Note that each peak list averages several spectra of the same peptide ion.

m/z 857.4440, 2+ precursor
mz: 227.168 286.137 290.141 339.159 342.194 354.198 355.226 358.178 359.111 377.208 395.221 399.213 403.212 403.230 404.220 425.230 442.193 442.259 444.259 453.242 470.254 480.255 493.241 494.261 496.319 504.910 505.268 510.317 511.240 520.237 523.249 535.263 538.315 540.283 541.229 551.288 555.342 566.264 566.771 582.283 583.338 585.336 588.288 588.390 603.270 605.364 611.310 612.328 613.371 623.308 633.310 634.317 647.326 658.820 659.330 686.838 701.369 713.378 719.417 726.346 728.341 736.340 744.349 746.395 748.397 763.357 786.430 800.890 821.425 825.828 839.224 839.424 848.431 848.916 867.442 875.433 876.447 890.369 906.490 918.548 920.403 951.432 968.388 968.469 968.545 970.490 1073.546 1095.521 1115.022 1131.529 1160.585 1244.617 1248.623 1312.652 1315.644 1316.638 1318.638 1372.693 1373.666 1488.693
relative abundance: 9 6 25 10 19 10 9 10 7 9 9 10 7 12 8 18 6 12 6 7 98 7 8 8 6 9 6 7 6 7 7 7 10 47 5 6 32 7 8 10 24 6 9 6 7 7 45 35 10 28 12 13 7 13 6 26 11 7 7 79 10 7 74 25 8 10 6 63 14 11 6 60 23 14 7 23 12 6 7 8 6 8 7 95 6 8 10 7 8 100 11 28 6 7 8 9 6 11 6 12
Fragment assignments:
y2 +DR	290.141
y3 +L	403.230
y4 +H	540.283
y5 +A	611.310
y6 +D	726.346
y7 +L	839.424
y8 +E	968.469
y9 +Y	1131.529
y9 2+	566.264
y10 +L	1244.617
y11 +A	1315.644
y12 +G	1372.693
y12 2+	686.838
y13 2+ +D	744.349
y14 2+ +L	800.890
b2 +IL	227.168
b3 +D	342.194
b4 +G	399.213
b5 +A	470.254
b6 +L	583.338
b7 +Y	746.395
b8 +E	875.433
y4-NH3	523.249
y7-H2O	821.425
y8-NH3	951.432
b9-H2O	970.490
b12-H2O 2+	647.326
a5	442.259
a6	555.342
p-H2O 2+	848.431
p-NH3 2+	848.916
LDG internal	286.137
y9 2+ iso1	566.771
b8 iso1	876.447
y11 iso1	1316.638
Best hit: ILDGALYELDAHLDR, probability 0.99
Mods: none
Elemental formula: C76H120N20O25
Theoretical neutral mass: 1712.8733 Da
Explained intensity: 64%

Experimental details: Organism(s): Zea mays. Fragmentation = CID.